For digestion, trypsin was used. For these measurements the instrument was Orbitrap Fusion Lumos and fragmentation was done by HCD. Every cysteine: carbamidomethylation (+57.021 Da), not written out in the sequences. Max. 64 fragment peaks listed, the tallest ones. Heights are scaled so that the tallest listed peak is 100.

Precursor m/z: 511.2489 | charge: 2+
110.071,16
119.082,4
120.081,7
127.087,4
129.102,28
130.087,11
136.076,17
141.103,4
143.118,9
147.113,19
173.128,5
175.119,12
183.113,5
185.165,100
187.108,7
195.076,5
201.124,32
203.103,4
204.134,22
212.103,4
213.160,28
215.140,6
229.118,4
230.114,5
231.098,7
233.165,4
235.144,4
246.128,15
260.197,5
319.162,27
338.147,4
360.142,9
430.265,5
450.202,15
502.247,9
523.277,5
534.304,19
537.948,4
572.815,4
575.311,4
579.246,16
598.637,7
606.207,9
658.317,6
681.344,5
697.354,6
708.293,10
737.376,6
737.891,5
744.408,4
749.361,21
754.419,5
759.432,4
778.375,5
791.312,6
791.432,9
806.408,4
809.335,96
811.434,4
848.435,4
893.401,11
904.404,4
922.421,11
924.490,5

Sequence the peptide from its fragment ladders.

The precursor at m/z 511.2489, charge 2+, has a neutral mass of 1020.483 Da.

y series | from C-terminus | start H2O + H+ (19.018):
y1 147.113: +128.095 = K
y2 204.134: +57.021 = G
y3 319.162: +115.028 = maybe D
y4 450.202: +131.040 = M
y5 579.246: +129.044 = E
y6 708.293: +129.047 = E
y7 809.335: +101.042 = T
y8 922.421: +113.086 = L/I
Remaining mass between the last y ion and MH+: 99.07 = V

So far the sequence reads VLTEEM{115.028}GK, with masses in place of the unread parts. Leu and Ile weigh the same, so both are written L.

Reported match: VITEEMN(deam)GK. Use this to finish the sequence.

Gap 115.028 -> N(deam) (115.027)
Calculated mass 1020.480 Da; observed 1020.483 Da.

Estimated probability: 99%
Fragment assignments: 129.102: y1-H2O, 130.087: y1-NH3, 147.113: y1, 185.165: a2, 187.108: y2-NH3, 203.103: int TE-CO, 204.134: y2, 213.160: b2, 215.140: int IT, 231.098: int TE, 319.162: y3, 360.142: int TEE, 450.202: y4, 502.247: precursor-H2O^2, 579.246: y5, 708.293: y6, 809.335: y7, 904.404: y8-H2O, 922.421: y8